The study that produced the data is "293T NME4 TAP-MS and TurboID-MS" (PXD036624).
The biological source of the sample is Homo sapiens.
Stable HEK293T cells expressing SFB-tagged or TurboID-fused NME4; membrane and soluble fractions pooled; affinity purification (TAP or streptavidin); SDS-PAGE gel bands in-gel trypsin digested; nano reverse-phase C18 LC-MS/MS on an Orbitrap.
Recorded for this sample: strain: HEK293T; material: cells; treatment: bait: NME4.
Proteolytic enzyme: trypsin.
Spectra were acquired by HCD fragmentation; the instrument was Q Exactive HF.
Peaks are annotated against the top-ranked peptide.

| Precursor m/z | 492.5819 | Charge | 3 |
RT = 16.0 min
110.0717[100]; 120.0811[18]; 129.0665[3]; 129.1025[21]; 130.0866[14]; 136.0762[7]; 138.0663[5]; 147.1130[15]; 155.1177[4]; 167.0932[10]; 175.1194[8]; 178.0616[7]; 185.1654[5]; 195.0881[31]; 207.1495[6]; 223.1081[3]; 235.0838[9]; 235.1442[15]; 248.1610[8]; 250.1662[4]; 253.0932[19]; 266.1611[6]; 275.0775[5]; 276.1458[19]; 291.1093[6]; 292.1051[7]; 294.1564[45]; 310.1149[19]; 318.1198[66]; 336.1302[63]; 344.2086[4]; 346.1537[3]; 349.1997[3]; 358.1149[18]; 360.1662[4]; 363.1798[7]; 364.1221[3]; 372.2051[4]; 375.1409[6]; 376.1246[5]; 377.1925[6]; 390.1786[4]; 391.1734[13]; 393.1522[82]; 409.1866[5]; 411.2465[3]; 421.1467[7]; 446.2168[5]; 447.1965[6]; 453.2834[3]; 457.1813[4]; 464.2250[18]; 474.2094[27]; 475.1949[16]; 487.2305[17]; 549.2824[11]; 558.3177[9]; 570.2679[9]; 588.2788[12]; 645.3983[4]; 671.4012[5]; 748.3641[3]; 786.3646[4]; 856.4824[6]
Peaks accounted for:
175.1194  y1 +R
363.1798  y3 +GM
549.2824  y5 +SV
464.2250  b9++
346.1537  y3-NH3
409.1866  b4-H2O
110.0717  imm H
Top hit: THSTTSQAISVGMR
Est. probability: 60%
Lower-ranked matches: another sequence or form [40%]
Observed mass: 1474.724 Da